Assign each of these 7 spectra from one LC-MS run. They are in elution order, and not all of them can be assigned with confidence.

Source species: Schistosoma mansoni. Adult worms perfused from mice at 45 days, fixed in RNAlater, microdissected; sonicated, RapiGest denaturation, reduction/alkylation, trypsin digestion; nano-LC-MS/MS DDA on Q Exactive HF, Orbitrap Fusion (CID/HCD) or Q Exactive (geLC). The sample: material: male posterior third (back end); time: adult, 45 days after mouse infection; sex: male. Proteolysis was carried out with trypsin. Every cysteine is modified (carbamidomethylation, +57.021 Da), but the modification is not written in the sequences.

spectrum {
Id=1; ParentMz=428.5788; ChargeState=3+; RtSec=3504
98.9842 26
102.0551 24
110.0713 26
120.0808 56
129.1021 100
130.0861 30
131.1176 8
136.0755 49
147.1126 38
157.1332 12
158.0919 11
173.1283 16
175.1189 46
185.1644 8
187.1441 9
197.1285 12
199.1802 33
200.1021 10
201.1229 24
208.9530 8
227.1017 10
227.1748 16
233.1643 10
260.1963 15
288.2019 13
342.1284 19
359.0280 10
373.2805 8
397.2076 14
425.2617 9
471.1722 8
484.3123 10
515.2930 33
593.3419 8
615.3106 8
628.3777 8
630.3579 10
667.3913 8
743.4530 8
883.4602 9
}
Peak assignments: y1-18 at 129.1021, y1 at 147.1126, y1-17 at 130.0861, imm. E at 102.0551, y2 at 260.1963, y4-17 at 484.3123, y3^2 at 187.1441, y3 at 373.2805
Shortlist: {"LKPEDEAQLLK": "probable"}

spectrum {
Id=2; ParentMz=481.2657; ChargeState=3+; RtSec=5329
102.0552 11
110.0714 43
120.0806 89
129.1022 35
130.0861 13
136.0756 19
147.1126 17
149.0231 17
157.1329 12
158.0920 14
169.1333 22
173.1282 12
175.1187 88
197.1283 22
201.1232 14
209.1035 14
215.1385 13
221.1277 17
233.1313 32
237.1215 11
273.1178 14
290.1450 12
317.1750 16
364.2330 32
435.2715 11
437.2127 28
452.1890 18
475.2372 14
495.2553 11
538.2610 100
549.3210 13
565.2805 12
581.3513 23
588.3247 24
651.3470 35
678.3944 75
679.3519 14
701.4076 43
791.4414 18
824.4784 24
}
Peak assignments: y4 at 538.2610, imm. F at 120.0806, y1 at 175.1187, imm. H at 110.0714, y5 at 651.3470, b3 at 364.2330, y3 at 437.2127, IT-18 internal at 197.1283, b8 at 791.4414, y5-18^2 at 317.1750, y1-17 at 158.0920, y2-17 at 273.1178, HA internal at 209.1035, IT internal at 215.1385, b6 at 549.3210, y2 at 290.1450, imm. E at 102.0552, b4 at 435.2715, y9-18^2 at 495.2553
Shortlist: {"ILHAGGEIITFDR": "secure"}

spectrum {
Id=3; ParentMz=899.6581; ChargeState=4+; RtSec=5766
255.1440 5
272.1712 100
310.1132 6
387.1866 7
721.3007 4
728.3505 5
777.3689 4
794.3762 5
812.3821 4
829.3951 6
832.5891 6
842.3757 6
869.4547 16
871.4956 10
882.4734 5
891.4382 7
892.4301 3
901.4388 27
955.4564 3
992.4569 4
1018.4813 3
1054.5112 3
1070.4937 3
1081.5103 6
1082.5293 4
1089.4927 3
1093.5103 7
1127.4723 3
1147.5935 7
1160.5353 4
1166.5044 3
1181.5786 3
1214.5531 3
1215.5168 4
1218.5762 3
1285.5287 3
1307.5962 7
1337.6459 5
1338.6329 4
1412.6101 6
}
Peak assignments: y2 at 272.1712, y9 at 1093.5103, HGD internal at 310.1132, y7 at 829.3951, y2-17 at 255.1440, y6 at 728.3505, b6-18 at 794.3762, b6 at 812.3821, y8 at 992.4569, b30^3 at 1070.4937, b9 at 1127.4723, b10-18 at 1166.5044
Shortlist: {"EIYDKYGEEGLKGGPTSSEGGQGYTYTFHGDPR": "probable"}

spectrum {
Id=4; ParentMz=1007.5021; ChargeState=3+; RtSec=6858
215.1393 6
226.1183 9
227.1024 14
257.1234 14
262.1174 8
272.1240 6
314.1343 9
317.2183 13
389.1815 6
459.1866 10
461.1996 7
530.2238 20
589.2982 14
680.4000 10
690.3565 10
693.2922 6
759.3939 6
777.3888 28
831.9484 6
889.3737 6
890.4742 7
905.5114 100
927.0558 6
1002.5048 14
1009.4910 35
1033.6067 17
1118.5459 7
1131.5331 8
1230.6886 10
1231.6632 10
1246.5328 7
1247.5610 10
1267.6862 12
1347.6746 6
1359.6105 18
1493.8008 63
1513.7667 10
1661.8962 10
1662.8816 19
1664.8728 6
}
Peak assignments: y8 at 905.5114, y13 at 1493.8008, b13 at 1359.6105, y9 at 1033.6067, b3 at 257.1234, PESFK internal at 589.2982, PE internal at 227.1024, y3 at 317.2183, y15 at 1661.8962, y6 at 680.4000, y12-17^2 at 690.3565, PES internal at 314.1343, PQ internal at 226.1183, b12 at 1246.5328, PQY internal at 389.1815
Shortlist: {"NAATTEDNAKDDLPAPESFKPQYSLGLK": "probable"}

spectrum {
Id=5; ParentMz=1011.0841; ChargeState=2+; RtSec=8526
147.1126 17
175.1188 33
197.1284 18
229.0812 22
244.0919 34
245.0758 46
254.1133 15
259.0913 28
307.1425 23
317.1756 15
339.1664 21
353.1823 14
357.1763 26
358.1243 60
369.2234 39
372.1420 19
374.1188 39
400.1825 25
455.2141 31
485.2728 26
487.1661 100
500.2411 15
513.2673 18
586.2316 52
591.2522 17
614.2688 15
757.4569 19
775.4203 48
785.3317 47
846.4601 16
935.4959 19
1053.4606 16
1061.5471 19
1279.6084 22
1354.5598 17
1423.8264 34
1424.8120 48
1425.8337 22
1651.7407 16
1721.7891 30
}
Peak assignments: y13 at 1423.8264, b4 at 485.2728, y7 at 757.4569, y1 at 147.1126
Shortlist: {"IKNEIPELDIVGQQLAIK": "uncertain"}

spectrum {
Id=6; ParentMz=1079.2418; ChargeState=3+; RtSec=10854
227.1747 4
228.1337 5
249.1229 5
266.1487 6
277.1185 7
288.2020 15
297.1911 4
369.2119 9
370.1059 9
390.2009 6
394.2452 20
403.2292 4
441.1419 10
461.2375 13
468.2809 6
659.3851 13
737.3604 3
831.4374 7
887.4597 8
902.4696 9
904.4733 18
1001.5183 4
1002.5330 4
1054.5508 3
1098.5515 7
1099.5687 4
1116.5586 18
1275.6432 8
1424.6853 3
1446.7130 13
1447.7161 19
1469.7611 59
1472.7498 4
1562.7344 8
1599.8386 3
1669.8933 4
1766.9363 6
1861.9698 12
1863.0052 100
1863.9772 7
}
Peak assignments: y18 at 1863.0052, y14 at 1469.7611, PPAK internal at 394.2452, y2 at 288.2020, b4 at 461.2375, y6 at 659.3851, y9 at 902.4696, y8 at 831.4374, b18 at 1863.9772, FE internal at 277.1185, PPA internal at 266.1487, FEL internal at 390.2009, b17 at 1766.9363, VAG internal at 228.1337, FE-28 internal at 249.1229, PAK internal at 297.1911, y10 at 1001.5183, LI internal at 227.1747
Shortlist: {"LAFELIQAAGMVEPPAKPEEIVAGDSNAVLR": "probable"}

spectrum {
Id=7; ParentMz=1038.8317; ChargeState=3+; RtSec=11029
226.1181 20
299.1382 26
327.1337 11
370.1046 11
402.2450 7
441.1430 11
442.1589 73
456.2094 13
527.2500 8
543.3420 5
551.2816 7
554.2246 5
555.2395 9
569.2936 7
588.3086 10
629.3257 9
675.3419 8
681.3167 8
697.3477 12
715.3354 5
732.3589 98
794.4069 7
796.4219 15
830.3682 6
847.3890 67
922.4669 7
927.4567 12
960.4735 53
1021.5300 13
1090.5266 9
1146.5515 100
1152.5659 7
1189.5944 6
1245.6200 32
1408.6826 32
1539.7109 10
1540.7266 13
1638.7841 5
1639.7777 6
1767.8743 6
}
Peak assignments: y10 at 1146.5515, y7 at 732.3589, b3 at 442.1589, y8 at 847.3890, y9 at 960.4735, y12 at 1408.6826, y11 at 1245.6200, a2 at 299.1382, PQ internal at 226.1181, y13 iso1 at 1540.7266, PDDK internal at 456.2094, PDDKIQ internal at 697.3477, b2 at 327.1337, y13 at 1539.7109, y5 at 588.3086, b4 at 555.2395, y6 at 675.3419, a4 at 527.2500, PQPDDK internal at 681.3167, y3 at 402.2450, PDDKI internal at 569.2936, y14 iso1 at 1639.7777, y8-17 at 830.3682, y7-17 at 715.3354, y14 at 1638.7841
Shortlist: {"YYDLPQPDDKIQVMYVWIDGSGENLR": "secure"}